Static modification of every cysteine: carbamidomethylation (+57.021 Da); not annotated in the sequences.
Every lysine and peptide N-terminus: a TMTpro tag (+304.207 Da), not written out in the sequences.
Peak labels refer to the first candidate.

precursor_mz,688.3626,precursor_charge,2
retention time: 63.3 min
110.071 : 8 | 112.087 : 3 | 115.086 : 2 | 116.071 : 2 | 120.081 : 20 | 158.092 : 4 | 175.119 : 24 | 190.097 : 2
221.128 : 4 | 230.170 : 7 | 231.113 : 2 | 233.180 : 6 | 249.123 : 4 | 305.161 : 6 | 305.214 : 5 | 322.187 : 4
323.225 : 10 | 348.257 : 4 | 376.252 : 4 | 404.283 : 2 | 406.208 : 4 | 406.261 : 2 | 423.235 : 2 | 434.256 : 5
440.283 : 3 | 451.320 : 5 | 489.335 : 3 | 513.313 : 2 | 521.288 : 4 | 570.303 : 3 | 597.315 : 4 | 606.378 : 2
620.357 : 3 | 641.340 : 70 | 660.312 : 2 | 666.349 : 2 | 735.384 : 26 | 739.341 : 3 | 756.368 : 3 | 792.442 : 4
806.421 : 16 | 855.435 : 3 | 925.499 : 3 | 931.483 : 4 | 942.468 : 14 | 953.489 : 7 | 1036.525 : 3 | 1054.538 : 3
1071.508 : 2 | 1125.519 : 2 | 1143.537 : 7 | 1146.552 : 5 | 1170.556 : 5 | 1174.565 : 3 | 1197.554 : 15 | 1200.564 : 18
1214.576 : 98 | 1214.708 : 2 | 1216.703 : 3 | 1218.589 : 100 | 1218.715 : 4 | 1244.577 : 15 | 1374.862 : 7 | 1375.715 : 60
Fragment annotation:
y1 +R: 175.119
y2 +F: 322.187
y3 +T: 423.235
y4 +F: 570.303
y5 +A: 641.340
y6 +D: 756.368
y7 +V: 855.435
y8 +S: 942.468
b1 +E: 434.256
b2 +S: 521.288
b3 +V: 620.357
b4 +D: 735.384
b5 +A: 806.421
b6 +F: 953.489
b7 +T: 1054.538
y1-NH3: 158.092
y2-NH3: 305.161
y3-NH3: 406.208
y6-NH3: 739.341
b7-H2O: 1036.525
a1: 406.261
a6: 925.499
p: 1375.715
immonium R-NH3: 112.087
immonium F: 120.081
tag ion: 305.214
Leading candidate: ESVDAFTFR (prob. 0.99)
Monoisotopic mass: 1374.7104 Da; Mass error: +0.2 ppm; Intensity explained: 44%; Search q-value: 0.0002; Protein: Kelch-like family member 26 (Klhl26, A0ABK0LIM8)

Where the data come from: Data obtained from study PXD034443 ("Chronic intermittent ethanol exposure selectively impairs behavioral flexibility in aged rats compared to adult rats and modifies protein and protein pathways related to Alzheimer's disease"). The sample under study is from Rattus norvegicus. The sample: material: hippocampus; time: aged (70 weeks old at start); tmt mix: ethanol gavage and water gavage rats; fraction: 21. The peptides result from digestion with trypsin. Instrument | Q Exactive HF.